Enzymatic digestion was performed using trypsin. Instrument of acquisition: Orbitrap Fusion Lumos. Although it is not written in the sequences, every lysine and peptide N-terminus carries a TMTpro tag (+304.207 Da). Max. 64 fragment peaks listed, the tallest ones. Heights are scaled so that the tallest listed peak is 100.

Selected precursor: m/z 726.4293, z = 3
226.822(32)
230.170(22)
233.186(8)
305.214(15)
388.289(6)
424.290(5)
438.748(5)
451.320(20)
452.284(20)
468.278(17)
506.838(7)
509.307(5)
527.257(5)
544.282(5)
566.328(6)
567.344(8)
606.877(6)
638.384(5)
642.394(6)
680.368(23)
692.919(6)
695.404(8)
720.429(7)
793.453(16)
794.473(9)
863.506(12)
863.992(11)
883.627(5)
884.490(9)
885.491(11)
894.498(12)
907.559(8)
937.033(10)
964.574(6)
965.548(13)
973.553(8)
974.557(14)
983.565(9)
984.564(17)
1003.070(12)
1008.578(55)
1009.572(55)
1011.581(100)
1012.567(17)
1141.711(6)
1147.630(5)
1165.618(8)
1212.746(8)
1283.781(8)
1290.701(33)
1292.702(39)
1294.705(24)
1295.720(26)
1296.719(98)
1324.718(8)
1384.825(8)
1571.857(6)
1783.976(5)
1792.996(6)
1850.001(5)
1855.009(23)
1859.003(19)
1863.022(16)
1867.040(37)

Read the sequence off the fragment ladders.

The precursor appears at m/z 726.4293 with charge 3+; its neutral mass is 2176.266 Da.

y ions: C-terminus first, starting mass water plus a proton (19.018):
y1 451.320: +432.302 = K(+304.21)
y2 883.627: +432.307 = K(+304.21)
y4 1141.711: +258.084 = a mass that would fit E + E
y5 1212.746: +71.035 = A
y6 1283.781: +71.035 = A
y7 1384.825: +101.044 = T
From the end of the y ladder to the whole peptide (MH+): 792.45 = residues left unassigned

Reading the b ions from the N-terminus, with a proton (1.007) as the start:
b1 452.284: +451.277 = F with the terminal +304.21
b2 509.307: +57.023 = G
b3 566.328: +57.021 = G
b4 680.368: +114.040 = N
b5 793.453: +113.085 = L/I
b6 894.498: +101.045 = T
b7 965.548: +71.050 = A
b9 1165.618: +200.070 = possibly A + E, or C + P (order not shown)
Final b -> MH+ less water: 993.64 = residues left unassigned

The complement of y 1141.711 lies 129.05 from b 1165.618: E
The complement of y 883.627 lies 129.04 from b 1165.618: E

Calculated mass 2176.267 Da; matched peptide FGGNLTAAEEKK. Note that the steps do not separate L from I.

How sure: 99%
Peak annotations: intact tag 305.214 | a1 424.290 | y1 451.320 | b1 452.284 | y3++ 506.838 | b2 509.307 | b3 566.328 | y5++ 606.877 | y6++ 642.394 | b4 680.368 | y7++ 692.919 | parent-H2O+++ 720.429 | b5 793.453 | y11++ 863.506 | b11++ 863.992 | y2 883.627 | b6 894.498 | b7 965.548 | y4 1141.711 | b9 1165.618 | y5 1212.746 | y6 1283.781 | y7 1384.825
Apparently also in the isolation window: YVAGVLGPTNR, 2+, precursor 725.92. Ions: y5 544.282 | b2 567.344 | b3 638.384 | b4 695.404 | b5 794.473 | y9 884.490 | b6 907.559 | b7 964.574 | y10 983.565